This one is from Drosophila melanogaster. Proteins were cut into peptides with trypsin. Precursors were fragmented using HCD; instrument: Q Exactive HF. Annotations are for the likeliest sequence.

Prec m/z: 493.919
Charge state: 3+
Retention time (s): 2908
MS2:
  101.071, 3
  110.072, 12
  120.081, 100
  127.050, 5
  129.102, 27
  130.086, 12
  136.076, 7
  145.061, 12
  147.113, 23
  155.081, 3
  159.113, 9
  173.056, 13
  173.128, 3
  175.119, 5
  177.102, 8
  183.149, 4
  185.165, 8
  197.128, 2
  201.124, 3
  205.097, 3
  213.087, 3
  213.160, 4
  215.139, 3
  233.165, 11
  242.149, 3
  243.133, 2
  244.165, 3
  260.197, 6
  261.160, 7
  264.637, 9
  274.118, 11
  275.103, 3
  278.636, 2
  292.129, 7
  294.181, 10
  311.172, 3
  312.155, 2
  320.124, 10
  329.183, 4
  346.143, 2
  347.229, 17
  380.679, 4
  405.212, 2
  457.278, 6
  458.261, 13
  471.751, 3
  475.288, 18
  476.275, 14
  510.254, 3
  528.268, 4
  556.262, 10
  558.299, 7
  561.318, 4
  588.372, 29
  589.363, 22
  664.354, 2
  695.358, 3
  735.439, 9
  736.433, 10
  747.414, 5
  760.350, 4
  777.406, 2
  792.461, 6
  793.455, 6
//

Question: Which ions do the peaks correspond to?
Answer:
y1 +K	147.113
y2 +F	294.181
y4 +TD	510.254
y7 +GPI	777.406
b4	556.262
b4²⁺	278.636
b6 +FG	760.350
b6²⁺	380.679
y1-H2O	129.102
y1-NH3	130.086
a4	528.268
imm(H)	110.072
imm(F)	120.081

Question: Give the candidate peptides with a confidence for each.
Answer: DRFHFGPITDFK (99%)

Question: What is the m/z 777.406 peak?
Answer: What appears at m/z 777.406 is y7, namely the last 7 residues (GPITDFK), charge 1+.

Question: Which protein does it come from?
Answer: LD23187p (Dmel\CG6686, Q95TU2), residues 853 to 864 (shared; other genes: 1).

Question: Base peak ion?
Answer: mz=120.081; ion=imm(F); description=the immonium ion of phenylalanine